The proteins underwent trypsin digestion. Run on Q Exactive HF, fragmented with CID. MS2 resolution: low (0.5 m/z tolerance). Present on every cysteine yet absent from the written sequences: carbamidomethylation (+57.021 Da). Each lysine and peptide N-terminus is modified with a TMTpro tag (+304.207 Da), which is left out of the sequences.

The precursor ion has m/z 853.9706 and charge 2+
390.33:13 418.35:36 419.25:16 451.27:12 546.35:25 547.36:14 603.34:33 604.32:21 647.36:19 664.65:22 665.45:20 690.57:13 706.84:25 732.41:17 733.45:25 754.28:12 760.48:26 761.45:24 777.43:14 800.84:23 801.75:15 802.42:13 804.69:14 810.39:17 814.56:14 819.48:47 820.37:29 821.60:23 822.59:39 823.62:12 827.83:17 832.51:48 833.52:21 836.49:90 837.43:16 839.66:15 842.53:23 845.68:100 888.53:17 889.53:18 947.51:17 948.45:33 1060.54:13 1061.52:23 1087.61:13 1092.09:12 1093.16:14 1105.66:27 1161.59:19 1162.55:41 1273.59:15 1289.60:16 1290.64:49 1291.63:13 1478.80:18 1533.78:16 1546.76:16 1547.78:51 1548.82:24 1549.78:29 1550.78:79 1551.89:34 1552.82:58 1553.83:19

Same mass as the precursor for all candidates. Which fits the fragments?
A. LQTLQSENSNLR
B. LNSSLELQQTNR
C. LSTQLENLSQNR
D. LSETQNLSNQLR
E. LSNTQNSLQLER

The answer is A. Series b and y, matched ions: 12 for A, 8 for B, 3 for C, 3 for D and 4 for E.

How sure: 99%
Peak identities:
a1	390.33
b1	418.35
b2	546.35
y5	603.34
b3	647.36
y6	732.41
b4	760.48
y7-NH3	802.42
y7	819.48
y7 13C	820.37
b5	888.53
y8	947.51
y9	1060.54
b7-NH3	1087.61
y10	1161.59
y11	1289.60